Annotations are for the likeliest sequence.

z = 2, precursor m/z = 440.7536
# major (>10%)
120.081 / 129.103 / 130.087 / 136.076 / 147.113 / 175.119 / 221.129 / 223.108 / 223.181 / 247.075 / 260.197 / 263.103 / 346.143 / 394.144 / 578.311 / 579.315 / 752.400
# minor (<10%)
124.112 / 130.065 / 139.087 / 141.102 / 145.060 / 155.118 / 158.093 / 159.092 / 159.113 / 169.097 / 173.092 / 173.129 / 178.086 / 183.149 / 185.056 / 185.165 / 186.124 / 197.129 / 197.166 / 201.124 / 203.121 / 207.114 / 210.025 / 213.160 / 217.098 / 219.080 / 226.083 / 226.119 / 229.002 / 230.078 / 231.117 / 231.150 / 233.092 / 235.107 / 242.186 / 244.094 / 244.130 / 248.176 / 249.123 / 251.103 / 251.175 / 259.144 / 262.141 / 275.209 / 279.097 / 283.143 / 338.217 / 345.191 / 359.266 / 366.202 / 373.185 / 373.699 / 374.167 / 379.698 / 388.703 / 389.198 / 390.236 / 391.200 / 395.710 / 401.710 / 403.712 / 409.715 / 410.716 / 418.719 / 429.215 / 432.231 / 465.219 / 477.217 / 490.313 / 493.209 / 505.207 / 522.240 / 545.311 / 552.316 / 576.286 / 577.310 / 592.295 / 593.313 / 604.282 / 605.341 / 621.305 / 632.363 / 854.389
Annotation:
- y1, 147.113
- y2, 260.197
- y3, 359.266
- y4, 490.313
- y5, 605.341
- y6, 752.400
- b3, 391.200
- b4, 522.240
- b5, 621.305
- y1-18, 129.103
- y1-17, 130.087
- y2-18, 242.186
- b2-17, 259.144
- b3-18, 373.185
- b3-17, 374.167
- b4-17, 505.207
- b5-17, 604.282
- a2, 248.176
- a5, 593.313
- parent-17(2+), 432.231
- internal-DMV, 346.143
- internal-FDM, 394.144
- internal-FDMV, 493.209
- Imm-F, 120.081
Peptide: KFDMVIK
Chance of being right: 99%
Chemical formula: C41H69N9O10S
Calculated monoisotopic mass: 879.4888 Da
Mass error: +4.4 ppm
Cleavages seen: 6 of 6
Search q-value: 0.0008
Observed mass: 879.493 Da
Order taken from the database: none

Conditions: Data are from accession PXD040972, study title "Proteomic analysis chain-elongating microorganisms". Sample details: organism: Clostridium kluyveri-dominated enrichment culture; material: cell pellet; medium: mineral medium. The peptides come from proteins digested with trypsin. Run on Q Exactive, fragmented with HCD.